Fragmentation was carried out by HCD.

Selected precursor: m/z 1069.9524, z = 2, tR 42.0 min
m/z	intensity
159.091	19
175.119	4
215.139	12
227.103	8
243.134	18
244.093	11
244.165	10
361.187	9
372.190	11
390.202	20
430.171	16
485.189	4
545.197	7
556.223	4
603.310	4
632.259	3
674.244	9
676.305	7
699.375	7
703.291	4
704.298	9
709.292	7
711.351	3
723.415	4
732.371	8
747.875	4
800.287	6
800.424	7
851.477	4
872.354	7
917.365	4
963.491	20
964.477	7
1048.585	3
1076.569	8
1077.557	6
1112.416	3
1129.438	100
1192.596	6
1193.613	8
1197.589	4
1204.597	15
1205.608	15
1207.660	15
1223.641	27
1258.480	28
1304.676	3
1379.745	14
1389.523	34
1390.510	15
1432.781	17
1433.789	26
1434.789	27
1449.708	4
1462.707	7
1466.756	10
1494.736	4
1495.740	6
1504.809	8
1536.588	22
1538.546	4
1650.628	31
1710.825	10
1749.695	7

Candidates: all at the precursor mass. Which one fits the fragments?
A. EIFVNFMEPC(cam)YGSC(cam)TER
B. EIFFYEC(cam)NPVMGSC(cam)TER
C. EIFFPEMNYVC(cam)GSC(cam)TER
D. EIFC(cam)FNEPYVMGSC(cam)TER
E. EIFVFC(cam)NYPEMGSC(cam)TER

The peptide is EIFVNFMEPC(cam)YGSC(cam)TER (A). b and y ions with a match: 12 for A, 5 for B, 5 for C, 5 for D and 7 for E.

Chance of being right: 99%
Ions assigned: 1129.44 (y9) | 1389.52 (y11) | 1650.63 (y13) | 1258.48 (y10) | 1536.59 (y12) | 390.20 (b3) | 243.13 (b2) | 215.14 (a2) | 372.19 (b3-H2O) | 361.19 (internal FVN) | 227.10 (internal EP) | 732.37 (b6-H2O) | 709.29 (y6) | 872.35 (y7) | 1749.70 (y14) | 603.31 (b5) | 175.12 (y1) | 1112.42 (y9-NH3)